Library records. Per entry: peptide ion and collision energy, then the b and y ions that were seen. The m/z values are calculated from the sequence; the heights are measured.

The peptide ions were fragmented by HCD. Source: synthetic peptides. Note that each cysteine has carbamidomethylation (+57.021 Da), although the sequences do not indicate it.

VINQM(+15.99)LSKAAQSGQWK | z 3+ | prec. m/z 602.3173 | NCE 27
147.11 2 y1
213.16 16 b2
327.20 3 b3
333.19 4 y2
367.19 1 y6 2+
455.26 1 b4
465.76 3 b8 2+
501.28 6 b9 2+
502.27 3 y9 2+
518.27 4 y4
536.79 2 b10 2+
545.79 5 y10 2+
600.82 1 b11 2+
605.30 10 y5
644.34 2 b12 2+
675.85 10 y12 2+
733.36 10 y6
739.87 10 y13 2+
796.90 100 y14 2+
804.40 6 y7
853.44 16 y15 2+
875.44 6 y8
1003.53 1 y9
1072.58 1 b10
1090.56 2 y10

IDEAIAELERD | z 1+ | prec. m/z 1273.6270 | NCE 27
290.15 14 y2
429.20 5 b4
532.27 14 y4
542.28 2 b5
613.32 3 b6
732.35 3 y6
742.36 9 b7
855.45 2 b8
916.47 21 y8
1045.52 100 y9
1140.59 22 b10

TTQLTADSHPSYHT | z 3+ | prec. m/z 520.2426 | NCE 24
120.07 3 y1
129.07 4 y2 2+
203.10 81 b2
257.12 5 y2
302.64 4 y5 2+
331.16 18 b3
371.17 1 y6 2+
414.69 30 y7 2+
444.25 11 b4
472.20 13 y8 2+
478.23 2 b9 2+
507.22 2 y4
507.72 36 y9 2+
545.29 2 b5
558.24 95 y10 2+
604.27 28 y5
614.78 100 y11 2+
678.81 89 y12 2+
720.33 4 b13 2+
729.34 8 y13 2+
741.33 2 y6
828.36 3 y7
943.39 3 y8
1014.43 3 y9
1115.48 5 y10

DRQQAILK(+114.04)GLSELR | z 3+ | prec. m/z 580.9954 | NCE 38
175.12 11 y1
264.63 4 b4 2+
272.14 4 b2
288.20 20 y2
300.15 5 b5 2+
400.19 2 b3
458.76 5 y7 2+
504.28 20 y4
515.31 2 y8 2+
528.25 18 b4
599.29 42 b5
617.36 13 y5
619.35 1 b10 2+
674.38 100 y6
712.37 39 b6
825.46 29 b7
916.52 30 y7
1029.61 21 y8
1142.69 3 y9

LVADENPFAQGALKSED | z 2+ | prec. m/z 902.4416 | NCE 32
213.16 100 b2
284.20 17 b3
350.12 7 y3
399.22 17 b4
478.21 59 y4
528.27 15 b5
581.79 12 y11 2+
591.30 22 y5
642.31 14 b6
662.34 11 y6
719.36 45 y7
847.42 12 y8
918.45 31 y9
957.47 5 b9
1065.52 11 y10
1142.55 3 b11
1162.57 84 y11
1213.58 4 b12
1276.62 18 y12
1405.66 8 y13
1520.69 10 y14
1591.72 23 y15

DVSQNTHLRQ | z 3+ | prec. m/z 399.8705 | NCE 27
147.08 2 y1
215.10 10 b2
303.18 5 y2
327.69 1 y5 2+
384.71 7 y6 2+
416.26 6 y3
448.74 4 y7 2+
492.25 100 y8 2+
541.79 1 y9 2+
553.32 6 y4
654.37 4 y5
768.41 10 y6

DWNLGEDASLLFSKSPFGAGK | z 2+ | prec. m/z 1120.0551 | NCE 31
147.11 6 y1
204.13 29 y2
275.17 17 y3
302.11 74 b2
332.19 37 y4
416.16 100 b3
479.26 8 y5
529.24 34 b4
576.31 98 y6
586.26 10 b5
663.35 80 y7
715.30 7 b6
791.44 32 y8
827.43 9 y16 2+
830.33 6 b7
855.94 17 y17 2+
878.47 65 y9
901.37 9 b8
912.48 23 y18 2+
954.46 5 b17 2+
969.50 16 y19 2+
1025.54 84 y10
1062.54 11 y20 2+
1138.63 53 y11
1214.57 5 b11
1251.71 28 y12
1338.74 39 y13
1409.78 24 y14
1524.81 26 y15
1710.87 45 y17

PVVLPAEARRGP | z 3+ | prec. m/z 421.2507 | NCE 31
116.07 7 y1
197.13 19 b2
278.67 9 y5 2+
296.20 5 b3
378.71 3 y7 2+
427.24 50 y8 2+
483.78 27 y9 2+
533.31 100 y10 2+
582.85 54 y11 2+
853.46 11 y8

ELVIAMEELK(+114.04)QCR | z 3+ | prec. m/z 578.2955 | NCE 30
175.12 20 y1
243.13 44 b2
335.15 23 y2
342.20 11 b3
353.18 12 y4 2+
409.72 9 y5 2+
463.21 57 y3
474.24 9 y6 2+
526.32 1 b5
538.76 22 y7 2+
604.28 62 y8 2+
639.80 100 y9 2+
696.34 53 y10 2+
705.35 62 y4
745.88 16 y11 2+
786.41 2 b7
818.43 37 y5
947.47 43 y6
1028.53 2 b9
1076.52 42 y7
1207.56 15 y8
1278.59 16 y9

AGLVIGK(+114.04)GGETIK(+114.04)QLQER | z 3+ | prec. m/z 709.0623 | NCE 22
175.12 2 y1
242.15 26 b3
304.16 3 y2
341.22 30 b4
432.22 5 y3
454.30 14 b5
458.25 7 y6 2+
511.32 2 b6
514.80 3 y7 2+
545.30 5 y4
565.32 6 y8 2+
658.35 2 y10 2+
673.36 10 y5
686.86 16 y11 2+
726.91 4 b13 2+
753.46 5 b7
790.94 2 b14 2+
807.93 12 y12 2+
836.44 100 y13 2+
847.48 3 b15 2+
892.98 99 y14 2+
911.51 2 b16 2+
915.50 8 y6
942.52 26 y15 2+
996.55 2 b10
999.06 1 y16 2+
1028.58 2 y7
1097.59 1 b11
1129.63 1 y8
1210.68 2 b12
1372.72 2 y11